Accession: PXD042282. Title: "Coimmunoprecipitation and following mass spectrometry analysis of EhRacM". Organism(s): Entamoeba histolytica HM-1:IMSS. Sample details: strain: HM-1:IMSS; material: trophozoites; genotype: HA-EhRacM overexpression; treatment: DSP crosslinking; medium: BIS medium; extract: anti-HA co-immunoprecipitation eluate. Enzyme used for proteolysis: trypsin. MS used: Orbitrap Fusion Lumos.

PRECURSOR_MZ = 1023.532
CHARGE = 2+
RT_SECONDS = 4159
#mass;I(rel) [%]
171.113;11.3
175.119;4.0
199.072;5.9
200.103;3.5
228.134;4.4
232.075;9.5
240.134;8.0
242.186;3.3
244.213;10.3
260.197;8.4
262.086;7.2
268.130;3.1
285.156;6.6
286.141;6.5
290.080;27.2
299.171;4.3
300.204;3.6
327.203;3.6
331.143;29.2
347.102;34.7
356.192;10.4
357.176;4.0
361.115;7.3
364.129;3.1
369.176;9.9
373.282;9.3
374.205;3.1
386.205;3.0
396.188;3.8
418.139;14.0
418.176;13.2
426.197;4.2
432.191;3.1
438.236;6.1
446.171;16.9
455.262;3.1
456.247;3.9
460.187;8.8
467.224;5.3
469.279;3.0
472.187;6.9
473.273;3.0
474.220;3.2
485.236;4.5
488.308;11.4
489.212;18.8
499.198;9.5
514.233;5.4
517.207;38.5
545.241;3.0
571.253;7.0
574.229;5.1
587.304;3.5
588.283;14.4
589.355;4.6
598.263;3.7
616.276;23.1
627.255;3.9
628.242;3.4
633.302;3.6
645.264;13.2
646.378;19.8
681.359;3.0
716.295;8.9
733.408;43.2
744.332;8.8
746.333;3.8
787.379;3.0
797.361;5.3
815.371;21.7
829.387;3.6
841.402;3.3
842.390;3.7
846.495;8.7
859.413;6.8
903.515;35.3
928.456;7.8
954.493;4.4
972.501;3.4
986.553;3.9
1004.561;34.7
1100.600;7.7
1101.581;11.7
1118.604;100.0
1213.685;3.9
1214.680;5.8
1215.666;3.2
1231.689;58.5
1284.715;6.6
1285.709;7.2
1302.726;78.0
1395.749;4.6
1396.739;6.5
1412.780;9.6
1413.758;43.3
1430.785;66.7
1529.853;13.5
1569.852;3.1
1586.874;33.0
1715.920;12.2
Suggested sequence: VAC[Carbamidomethyl]EGVQAINTGLSGTDLLK
Assignment confidence: 0.99
Calculated mass: 2045.0463 Da; Intensity explained: 82%; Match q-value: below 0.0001; Species: Entamoeba histolytica
Assignments: 171.113 (b2) | 200.103 (int QA) | 228.134 (int VQ) | 232.075 (int AC[Carbamidomethyl]) | 242.186 (y2-18) | 260.197 (y2) | 262.086 (int C[Carbamidomethyl]E-28) | 268.130 (int EGV-18) | 285.156 (int GVQ) | 286.141 (int EGV) | 290.080 (int C[Carbamidomethyl]E) | 299.171 (int VQA) | 331.143 (b3) | 347.102 (int C[Carbamidomethyl]EG) | 356.192 (int GVQA) | 361.115 (int AC[Carbamidomethyl]E) | 373.282 (y3) | 386.205 (int INTG) | 418.139 (int AC[Carbamidomethyl]EG) | 432.191 (a4) | 446.171 (int C[Carbamidomethyl]EGV) | 460.187 (b4) | 488.308 (y4) | 489.212 (a5) | 499.198 (b5-18) | 517.207 (b5) | 588.283 (a6) | 589.355 (y5) | 598.263 (b6-18) | 616.276 (b6) | 646.378 (y6) | 733.408 (y7) | 744.332 (b7) | 787.379 (a8) | 797.361 (b8-18) | 815.371 (b8) | 846.495 (y8) | 903.515 (y9) | 928.456 (b9) | 986.553 (y10-18) | 1004.561 (y10) | 1100.600 (y11-18) | 1101.581 (y11-17) | 1118.604 (y11) | 1213.685 (y12-18) | 1214.680 (y12-18 13C) | 1231.689 (y12) | 1284.715 (y13-18) | 1285.709 (y13-17) | 1302.726 (y13) | 1412.780 (y14-18) | 1413.758 (y14-17) | 1430.785 (y14) | 1529.853 (y15) | 1569.852 (y16-17) | 1586.874 (y16) | 1715.920 (y17)